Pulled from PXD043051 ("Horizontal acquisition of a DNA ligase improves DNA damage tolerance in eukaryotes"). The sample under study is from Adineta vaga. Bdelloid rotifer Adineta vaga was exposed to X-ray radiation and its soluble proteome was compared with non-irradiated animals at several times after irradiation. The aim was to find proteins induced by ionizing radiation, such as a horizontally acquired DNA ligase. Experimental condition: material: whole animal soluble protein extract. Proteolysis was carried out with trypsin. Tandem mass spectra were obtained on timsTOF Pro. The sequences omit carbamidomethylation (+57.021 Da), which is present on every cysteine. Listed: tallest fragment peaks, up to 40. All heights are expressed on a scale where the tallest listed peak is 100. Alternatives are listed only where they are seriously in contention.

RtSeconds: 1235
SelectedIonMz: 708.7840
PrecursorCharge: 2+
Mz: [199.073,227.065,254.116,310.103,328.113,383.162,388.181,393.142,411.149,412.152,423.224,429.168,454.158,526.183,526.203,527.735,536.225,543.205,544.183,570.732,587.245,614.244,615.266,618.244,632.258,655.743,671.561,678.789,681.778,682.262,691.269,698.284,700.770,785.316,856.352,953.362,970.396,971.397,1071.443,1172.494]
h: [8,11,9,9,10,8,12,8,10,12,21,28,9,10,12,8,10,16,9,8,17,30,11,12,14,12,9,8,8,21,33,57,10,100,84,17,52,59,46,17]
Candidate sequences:
- EDTTNASDCFEK (99%)
Modifications: only the fixed ones
Formula: C56H85N15O26S
Monoisotopic mass: 1415.5511 Da
Precursor mass error: +1.7 ppm
Matched intensity: 66%
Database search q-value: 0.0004
Observed mass: 1415.553 Da
Order not shown by the fragments: E1-D2, D8-C9, F10-K12
Peak identities: y3+ at 423.224 | y5+ at 698.284 | y6+ at 785.316 | y7+ at 856.352 | y8+ at 970.396 | y9+ at 1071.443 | y9++ at 536.225 | y10+ at 1172.494 | b6+ at 632.258 | y8-NH3+ at 953.362 | b2-H2O+ at 227.065 | b3-H2O+ at 328.113 | b5-H2O+ at 543.205 | b6-H2O+ at 614.244 | internal TTNA at 388.181 | y8+ 13C at 971.397